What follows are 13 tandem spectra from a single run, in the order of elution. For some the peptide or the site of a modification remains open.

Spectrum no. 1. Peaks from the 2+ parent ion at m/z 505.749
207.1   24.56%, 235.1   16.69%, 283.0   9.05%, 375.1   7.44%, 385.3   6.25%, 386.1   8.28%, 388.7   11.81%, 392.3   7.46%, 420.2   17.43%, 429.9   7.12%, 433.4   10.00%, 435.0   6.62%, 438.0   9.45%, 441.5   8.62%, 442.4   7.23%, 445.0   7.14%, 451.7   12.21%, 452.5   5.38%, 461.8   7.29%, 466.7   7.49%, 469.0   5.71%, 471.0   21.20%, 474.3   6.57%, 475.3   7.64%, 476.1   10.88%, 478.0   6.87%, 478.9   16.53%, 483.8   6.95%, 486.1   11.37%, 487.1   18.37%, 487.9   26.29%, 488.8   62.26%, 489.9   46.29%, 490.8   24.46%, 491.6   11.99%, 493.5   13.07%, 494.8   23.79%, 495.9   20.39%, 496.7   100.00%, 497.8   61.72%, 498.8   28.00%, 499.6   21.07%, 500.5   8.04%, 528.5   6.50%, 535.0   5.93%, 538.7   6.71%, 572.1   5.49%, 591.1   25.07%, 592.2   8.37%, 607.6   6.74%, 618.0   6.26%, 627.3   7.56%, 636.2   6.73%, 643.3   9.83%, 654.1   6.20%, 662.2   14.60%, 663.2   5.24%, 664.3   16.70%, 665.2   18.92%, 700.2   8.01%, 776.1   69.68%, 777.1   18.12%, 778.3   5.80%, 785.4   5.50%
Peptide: SFNADTSIR
Assignment confidence: 85%
Calculated mass: 1009.4829 Da | Measured neutral mass: 1009.483 Da
Assignments:
375.1 y3 +SIR
476.1 y4 +T
591.1 y5 +D
662.2 y6 +A
776.1 y7 +N
388.7 y7^2+
235.1 b2 +SF
420.2 b4 +NA
535.0 b5 +D
636.2 b6 +T
618.0 b6-18
207.1 a2
496.7 precursor-18^2+
592.2 y5 13C
663.2 y6 13C
777.1 y7 13C

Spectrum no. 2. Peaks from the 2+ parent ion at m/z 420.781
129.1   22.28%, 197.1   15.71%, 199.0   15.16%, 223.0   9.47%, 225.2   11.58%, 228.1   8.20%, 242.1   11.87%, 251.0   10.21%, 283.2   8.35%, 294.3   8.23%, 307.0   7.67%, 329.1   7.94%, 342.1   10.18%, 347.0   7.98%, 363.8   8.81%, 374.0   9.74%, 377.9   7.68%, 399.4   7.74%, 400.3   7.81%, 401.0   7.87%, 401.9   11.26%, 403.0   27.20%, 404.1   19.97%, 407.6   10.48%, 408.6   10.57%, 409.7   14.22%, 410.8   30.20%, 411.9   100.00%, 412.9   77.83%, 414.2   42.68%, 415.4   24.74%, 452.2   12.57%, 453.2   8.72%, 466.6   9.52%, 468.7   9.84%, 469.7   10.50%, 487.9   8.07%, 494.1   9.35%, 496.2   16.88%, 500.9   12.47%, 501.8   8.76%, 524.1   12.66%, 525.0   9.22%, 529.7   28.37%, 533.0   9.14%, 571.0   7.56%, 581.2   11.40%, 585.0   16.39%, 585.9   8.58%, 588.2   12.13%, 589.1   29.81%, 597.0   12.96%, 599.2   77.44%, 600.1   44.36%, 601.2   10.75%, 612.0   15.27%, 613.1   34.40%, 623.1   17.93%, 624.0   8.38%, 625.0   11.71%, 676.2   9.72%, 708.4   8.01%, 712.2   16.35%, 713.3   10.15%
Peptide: no confident match
Measured neutral mass: 839.547 Da

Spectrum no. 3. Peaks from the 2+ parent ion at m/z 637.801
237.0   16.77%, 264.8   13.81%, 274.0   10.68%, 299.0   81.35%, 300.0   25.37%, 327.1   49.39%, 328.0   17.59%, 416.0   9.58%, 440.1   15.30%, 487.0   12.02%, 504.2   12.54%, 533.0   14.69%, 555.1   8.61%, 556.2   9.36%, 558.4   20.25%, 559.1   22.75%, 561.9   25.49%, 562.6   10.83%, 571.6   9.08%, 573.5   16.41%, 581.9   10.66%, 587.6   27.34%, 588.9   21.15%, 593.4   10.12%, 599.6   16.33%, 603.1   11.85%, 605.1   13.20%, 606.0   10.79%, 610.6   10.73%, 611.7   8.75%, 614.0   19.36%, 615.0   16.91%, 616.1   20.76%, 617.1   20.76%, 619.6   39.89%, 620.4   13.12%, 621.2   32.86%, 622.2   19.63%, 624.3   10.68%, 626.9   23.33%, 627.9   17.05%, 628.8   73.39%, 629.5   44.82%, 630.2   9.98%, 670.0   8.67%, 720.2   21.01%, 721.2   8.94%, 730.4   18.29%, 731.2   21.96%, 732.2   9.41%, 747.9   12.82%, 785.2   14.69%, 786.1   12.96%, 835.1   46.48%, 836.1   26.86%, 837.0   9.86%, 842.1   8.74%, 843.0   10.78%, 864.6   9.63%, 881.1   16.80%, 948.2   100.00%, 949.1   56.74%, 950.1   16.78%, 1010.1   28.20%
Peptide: YYLDDTTEVR
Assignment confidence: 85%
Calculated mass: 1273.5826 Da | Measured neutral mass: 1273.587 Da
Assignments:
274.0 y2 +VR
504.2 y4 +TE
605.1 y5 +T
720.2 y6 +D
835.1 y7 +D
948.2 y8 +L
556.2 y9^2+ +Y
327.1 b2 +YY
440.1 b3 +L
555.1 b4 +D
670.0 b5 +D
299.0 a2
628.8 precursor-18^2+
721.2 y6 13C
836.1 y7 13C
949.1 y8 13C

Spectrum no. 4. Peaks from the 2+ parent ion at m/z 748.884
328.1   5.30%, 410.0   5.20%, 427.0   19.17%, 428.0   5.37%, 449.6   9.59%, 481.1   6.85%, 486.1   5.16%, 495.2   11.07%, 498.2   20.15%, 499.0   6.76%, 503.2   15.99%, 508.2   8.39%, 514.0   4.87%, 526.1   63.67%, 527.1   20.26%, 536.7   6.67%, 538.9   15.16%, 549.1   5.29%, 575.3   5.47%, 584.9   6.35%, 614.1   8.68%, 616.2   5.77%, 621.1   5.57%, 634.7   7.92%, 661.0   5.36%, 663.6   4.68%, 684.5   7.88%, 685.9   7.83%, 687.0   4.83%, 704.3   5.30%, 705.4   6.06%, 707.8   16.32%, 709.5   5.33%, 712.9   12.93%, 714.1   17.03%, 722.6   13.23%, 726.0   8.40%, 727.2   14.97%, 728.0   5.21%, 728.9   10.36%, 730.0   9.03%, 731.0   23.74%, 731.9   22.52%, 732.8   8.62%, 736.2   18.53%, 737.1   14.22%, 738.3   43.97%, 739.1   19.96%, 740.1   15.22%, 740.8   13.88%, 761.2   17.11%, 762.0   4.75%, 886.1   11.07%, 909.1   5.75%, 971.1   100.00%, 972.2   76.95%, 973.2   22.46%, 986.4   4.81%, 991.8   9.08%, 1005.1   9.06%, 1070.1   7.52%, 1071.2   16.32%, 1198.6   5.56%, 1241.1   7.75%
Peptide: AGVAGAVPIPSDEEGK
Assignment confidence: 65%
Measured neutral mass: 1495.753 Da
Assignments:
761.2 y7
971.1 y9 +PI
486.1 y9^2+
427.0 b6
526.1 b7 +V
736.2 b9 +PI
410.0 b6-17
508.2 b7-18
328.1 a5
498.2 a7
428.0 b6 13C
527.1 b7 13C
972.2 y9 13C

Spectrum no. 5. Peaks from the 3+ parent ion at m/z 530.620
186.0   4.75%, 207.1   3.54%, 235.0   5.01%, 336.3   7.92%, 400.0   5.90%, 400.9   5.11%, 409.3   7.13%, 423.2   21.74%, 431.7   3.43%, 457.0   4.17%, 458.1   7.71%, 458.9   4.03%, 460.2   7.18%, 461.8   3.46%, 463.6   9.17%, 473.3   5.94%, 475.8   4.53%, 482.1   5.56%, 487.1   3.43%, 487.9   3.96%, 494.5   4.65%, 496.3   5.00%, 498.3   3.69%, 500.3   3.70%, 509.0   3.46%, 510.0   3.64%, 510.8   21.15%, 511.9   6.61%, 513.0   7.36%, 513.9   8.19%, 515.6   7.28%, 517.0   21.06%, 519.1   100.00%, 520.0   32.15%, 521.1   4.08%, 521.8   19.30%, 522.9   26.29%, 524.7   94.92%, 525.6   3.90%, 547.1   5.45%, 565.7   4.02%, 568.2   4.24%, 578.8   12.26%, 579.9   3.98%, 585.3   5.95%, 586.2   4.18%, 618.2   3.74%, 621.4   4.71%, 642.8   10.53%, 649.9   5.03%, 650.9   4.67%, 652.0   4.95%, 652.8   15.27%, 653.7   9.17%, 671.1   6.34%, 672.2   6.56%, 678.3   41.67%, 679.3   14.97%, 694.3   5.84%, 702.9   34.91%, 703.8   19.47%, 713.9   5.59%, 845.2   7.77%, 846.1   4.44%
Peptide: none found
Measured neutral mass: 1588.838 Da

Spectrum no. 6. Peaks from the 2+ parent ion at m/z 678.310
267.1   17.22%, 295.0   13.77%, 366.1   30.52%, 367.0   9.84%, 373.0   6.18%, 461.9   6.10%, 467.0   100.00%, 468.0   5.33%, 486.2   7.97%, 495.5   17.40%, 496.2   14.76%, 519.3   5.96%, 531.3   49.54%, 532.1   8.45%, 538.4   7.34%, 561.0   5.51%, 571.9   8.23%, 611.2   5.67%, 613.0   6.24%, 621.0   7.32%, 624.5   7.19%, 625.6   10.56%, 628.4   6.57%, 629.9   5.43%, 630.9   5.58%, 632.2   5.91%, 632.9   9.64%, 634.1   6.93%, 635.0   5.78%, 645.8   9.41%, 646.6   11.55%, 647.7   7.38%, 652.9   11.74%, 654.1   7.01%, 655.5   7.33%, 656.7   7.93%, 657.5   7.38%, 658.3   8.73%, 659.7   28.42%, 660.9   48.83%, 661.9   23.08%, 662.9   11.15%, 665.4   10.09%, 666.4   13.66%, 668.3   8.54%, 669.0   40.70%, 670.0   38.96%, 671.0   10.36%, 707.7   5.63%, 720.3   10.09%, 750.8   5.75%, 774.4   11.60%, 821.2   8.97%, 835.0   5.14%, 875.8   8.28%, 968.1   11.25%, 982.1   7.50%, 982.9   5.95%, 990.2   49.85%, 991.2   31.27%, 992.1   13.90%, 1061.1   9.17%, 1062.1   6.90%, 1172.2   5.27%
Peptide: MYAPDGC[Carbamidomethyl]GPIFK
Assignment confidence: 70%
Measured neutral mass: 1354.605 Da
Assignments:
990.2 y9
531.3 y10^2+ +A
613.0 y11^2+ +Y
295.0 b2 +MY
366.1 b3 +A
486.2 y4-18
267.1 a2
669.0 precursor-18^2+
367.0 b3 13C
991.2 y9 13C

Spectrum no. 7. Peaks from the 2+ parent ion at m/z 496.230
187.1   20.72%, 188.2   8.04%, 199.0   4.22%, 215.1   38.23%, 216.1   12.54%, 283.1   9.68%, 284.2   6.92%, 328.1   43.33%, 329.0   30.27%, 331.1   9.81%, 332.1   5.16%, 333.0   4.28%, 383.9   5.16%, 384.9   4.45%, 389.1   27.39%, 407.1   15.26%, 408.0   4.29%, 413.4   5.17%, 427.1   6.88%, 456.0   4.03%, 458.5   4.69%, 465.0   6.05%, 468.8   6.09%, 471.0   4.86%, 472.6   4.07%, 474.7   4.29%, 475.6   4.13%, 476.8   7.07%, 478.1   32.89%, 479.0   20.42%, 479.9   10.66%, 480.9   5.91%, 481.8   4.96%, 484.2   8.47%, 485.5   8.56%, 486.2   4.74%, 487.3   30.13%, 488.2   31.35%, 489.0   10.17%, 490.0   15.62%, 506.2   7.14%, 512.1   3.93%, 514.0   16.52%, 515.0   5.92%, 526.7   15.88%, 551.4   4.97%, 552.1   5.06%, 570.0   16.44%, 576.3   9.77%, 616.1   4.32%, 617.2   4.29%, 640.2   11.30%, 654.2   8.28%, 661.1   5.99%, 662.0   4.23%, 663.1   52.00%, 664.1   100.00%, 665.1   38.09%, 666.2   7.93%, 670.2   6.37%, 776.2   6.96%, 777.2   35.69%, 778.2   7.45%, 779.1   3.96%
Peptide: not identified
Measured neutral mass: 990.445 Da

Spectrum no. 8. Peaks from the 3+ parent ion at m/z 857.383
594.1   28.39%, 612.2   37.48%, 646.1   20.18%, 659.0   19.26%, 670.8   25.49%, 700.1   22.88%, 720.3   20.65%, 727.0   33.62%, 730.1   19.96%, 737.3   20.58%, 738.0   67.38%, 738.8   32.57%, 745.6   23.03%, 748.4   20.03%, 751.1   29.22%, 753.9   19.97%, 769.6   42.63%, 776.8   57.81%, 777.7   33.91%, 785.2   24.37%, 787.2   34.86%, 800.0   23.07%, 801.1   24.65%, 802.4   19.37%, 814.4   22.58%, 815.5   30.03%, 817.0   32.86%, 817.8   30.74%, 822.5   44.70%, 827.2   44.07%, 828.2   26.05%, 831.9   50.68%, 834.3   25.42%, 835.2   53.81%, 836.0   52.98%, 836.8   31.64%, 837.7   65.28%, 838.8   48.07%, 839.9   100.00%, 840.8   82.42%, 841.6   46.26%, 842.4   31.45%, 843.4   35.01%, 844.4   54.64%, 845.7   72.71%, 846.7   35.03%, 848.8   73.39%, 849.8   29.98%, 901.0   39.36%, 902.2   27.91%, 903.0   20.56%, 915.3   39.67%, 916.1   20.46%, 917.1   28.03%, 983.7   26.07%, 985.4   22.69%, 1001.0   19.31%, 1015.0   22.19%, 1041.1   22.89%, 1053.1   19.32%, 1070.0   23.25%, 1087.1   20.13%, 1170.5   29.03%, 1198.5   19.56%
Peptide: none found
Measured neutral mass: 2569.127 Da

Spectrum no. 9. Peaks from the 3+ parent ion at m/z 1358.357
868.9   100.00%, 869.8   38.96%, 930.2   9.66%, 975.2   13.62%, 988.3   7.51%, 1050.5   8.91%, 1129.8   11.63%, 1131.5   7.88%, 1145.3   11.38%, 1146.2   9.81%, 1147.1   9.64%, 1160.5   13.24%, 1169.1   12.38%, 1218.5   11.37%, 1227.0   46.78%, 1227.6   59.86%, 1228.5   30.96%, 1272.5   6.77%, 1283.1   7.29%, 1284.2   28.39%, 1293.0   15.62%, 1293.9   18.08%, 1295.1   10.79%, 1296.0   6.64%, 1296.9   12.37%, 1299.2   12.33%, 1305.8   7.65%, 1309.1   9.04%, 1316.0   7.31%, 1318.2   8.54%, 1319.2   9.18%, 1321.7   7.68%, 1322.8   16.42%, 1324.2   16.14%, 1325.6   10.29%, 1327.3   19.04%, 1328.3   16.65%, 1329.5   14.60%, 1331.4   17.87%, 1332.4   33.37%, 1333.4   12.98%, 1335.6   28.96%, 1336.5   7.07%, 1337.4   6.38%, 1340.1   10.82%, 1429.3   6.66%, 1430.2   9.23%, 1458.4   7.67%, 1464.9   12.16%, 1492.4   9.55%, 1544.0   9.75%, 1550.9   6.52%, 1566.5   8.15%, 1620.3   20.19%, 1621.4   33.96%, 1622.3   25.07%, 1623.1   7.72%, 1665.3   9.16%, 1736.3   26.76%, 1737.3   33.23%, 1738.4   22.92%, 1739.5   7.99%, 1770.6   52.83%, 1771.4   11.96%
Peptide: TLFGNEPTKPDYSAVPSAVFSQPPIGQVGLTEEQAIER
Assignment confidence: 60%
Measured neutral mass: 4072.049 Da
Assignments:
975.2 y8
1145.3 y10 +GL
868.9 y16^2+
1227.0 y23^2+
1770.6 y33^2+
988.3 b9
1169.1 b22^2+
1322.8 b25^2+ +PPI
1464.9 b28^2+ +GQV
1146.2 y10 13C

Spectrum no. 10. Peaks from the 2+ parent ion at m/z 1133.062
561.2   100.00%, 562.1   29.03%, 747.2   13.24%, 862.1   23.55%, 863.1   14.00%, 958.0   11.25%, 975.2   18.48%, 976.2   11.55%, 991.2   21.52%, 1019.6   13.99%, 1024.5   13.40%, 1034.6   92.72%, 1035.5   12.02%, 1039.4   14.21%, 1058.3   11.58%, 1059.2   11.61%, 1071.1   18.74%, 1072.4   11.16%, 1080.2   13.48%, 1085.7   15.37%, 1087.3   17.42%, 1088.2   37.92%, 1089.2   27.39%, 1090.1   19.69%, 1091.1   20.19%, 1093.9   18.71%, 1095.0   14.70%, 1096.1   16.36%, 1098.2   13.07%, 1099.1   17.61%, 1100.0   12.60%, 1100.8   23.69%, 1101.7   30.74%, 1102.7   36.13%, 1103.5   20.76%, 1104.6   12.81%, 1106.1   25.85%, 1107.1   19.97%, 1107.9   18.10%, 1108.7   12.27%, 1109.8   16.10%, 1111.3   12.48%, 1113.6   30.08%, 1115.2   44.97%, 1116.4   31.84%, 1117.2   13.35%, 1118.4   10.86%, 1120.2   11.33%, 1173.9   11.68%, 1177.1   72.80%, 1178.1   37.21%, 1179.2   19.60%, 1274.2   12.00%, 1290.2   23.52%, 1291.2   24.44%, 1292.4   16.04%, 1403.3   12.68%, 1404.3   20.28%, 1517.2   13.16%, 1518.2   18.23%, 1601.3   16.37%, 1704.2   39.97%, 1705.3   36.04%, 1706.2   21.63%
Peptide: unassigned
Measured neutral mass: 2264.109 Da

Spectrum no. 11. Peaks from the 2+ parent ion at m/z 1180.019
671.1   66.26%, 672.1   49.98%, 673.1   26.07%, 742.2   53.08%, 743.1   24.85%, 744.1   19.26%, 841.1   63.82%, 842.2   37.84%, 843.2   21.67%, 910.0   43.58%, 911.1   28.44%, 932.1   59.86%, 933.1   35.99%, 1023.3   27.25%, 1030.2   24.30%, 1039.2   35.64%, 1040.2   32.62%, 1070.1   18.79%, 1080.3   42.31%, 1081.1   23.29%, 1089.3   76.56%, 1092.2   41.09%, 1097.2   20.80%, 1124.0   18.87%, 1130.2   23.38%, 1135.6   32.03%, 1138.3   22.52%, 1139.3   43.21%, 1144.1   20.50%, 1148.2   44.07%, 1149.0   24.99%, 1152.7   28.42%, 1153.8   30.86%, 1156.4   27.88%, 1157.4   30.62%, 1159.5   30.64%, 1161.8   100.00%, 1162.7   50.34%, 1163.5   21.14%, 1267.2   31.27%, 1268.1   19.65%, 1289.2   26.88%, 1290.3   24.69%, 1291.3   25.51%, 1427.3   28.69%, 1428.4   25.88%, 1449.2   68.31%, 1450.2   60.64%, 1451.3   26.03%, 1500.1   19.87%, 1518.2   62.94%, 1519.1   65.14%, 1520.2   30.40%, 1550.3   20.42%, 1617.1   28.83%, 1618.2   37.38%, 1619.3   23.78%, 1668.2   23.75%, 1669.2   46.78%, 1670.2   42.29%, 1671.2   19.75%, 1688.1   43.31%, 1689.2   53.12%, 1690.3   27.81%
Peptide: unassigned
Measured neutral mass: 2358.023 Da

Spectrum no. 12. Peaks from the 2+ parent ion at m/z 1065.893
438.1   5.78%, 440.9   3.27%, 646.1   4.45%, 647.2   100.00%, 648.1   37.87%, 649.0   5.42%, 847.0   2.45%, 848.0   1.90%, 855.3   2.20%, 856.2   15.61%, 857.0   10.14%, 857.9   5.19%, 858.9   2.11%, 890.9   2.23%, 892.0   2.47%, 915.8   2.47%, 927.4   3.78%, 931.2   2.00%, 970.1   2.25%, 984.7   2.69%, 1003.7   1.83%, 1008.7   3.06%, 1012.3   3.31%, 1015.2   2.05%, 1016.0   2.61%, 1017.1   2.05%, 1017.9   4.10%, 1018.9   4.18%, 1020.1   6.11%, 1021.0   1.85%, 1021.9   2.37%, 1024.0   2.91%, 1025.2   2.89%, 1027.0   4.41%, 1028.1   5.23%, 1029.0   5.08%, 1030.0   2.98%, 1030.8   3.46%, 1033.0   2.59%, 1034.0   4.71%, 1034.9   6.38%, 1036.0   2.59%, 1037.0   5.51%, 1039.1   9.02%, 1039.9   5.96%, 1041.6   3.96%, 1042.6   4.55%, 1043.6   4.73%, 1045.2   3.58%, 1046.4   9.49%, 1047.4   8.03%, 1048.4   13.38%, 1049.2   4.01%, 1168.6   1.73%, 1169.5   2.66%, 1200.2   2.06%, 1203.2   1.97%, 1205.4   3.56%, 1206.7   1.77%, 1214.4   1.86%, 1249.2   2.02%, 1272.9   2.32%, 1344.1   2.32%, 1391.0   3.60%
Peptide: no reliable match
Measured neutral mass: 2129.771 Da

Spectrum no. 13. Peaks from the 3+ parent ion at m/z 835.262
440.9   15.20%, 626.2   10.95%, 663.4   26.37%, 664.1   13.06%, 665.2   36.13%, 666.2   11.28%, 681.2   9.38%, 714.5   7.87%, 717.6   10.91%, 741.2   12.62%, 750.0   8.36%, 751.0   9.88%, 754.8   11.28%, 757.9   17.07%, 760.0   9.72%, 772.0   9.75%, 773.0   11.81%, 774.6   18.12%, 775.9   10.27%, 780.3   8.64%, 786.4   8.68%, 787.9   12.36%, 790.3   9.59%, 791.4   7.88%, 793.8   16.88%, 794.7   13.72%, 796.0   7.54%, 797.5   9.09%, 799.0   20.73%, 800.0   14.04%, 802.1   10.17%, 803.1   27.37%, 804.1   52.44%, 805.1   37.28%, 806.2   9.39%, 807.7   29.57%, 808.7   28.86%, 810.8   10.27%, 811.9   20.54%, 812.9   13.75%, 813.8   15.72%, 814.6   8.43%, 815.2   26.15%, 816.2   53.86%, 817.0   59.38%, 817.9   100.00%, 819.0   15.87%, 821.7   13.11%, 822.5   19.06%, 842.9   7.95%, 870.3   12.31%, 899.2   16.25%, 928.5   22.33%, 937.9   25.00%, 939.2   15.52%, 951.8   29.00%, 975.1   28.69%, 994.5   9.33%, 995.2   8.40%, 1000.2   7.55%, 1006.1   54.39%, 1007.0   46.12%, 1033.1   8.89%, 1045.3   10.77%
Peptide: no peptide assigned
Measured neutral mass: 2502.764 Da

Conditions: Untargeted LC-MS runs of samples labelled Opuntia (prickly pear cactus), in two groups coded E and EndoR that were acquired on different occasions. Proteins were digested with trypsin. Precursor fragmentation: CID. The fragment scans are low resolution (about ±0.5 m/z).